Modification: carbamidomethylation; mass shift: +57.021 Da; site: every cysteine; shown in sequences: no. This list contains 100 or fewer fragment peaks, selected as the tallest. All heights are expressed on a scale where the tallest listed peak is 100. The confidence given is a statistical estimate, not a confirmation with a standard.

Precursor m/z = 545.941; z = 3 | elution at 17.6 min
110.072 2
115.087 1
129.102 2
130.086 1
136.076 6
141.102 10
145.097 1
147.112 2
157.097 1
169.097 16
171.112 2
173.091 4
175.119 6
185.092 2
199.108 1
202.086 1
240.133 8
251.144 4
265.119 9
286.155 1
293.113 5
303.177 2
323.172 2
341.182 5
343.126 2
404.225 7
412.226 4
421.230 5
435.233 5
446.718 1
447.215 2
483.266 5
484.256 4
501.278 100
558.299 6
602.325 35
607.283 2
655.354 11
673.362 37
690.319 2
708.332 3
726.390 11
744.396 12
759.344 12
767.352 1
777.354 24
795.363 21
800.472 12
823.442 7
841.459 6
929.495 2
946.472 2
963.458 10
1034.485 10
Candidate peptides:
1) SPLHGDTSPAATPTQR	99%
Elemental formula: C68H110N22O25; Theoretical neutral mass: 1634.8012 Da; Share of listed intensity explained: 85%; Protein match: Connector enhancer of kinase suppressor of ras 1 (CNKSR1, Q969H4); Residues: 545-560; Precursor neutral mass: 1634.801 Da; Stretches of unproven order: S1-P2, L3-H4, G5-D6
Fragment assignments: y4 at 501.278, y6 at 673.362, y5 at 602.325, b8-H2O at 777.354, b8 at 795.363, internal PA at 169.097, y7 at 744.396, y7-H2O at 726.390, y6-H2O at 655.354, internal PA-CO at 141.102, b11 at 1034.485, b10 at 963.458, internal PAA at 240.133, y3 at 404.225, y8-H2O at 823.442, y8 at 841.459, y1 at 175.119, y8^2 at 421.230, y4-H2O at 483.266, internal PAAT at 341.182, b4 at 435.233, y4^2 at 251.144, y8-H2O^2 at 412.226, y4-NH3 at 484.256, internal AT at 173.091, b7 at 708.332, imm(H) at 110.072, y2 at 303.177, b6 at 607.283, b2 at 185.092, b7-H2O at 690.319, internal TP-CO at 171.112, internal TP at 199.108, a2 at 157.097, y2-NH3 at 286.155, internal AT-CO at 145.097

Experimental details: The sample derives from Homo sapiens. Fragmentation = HCD.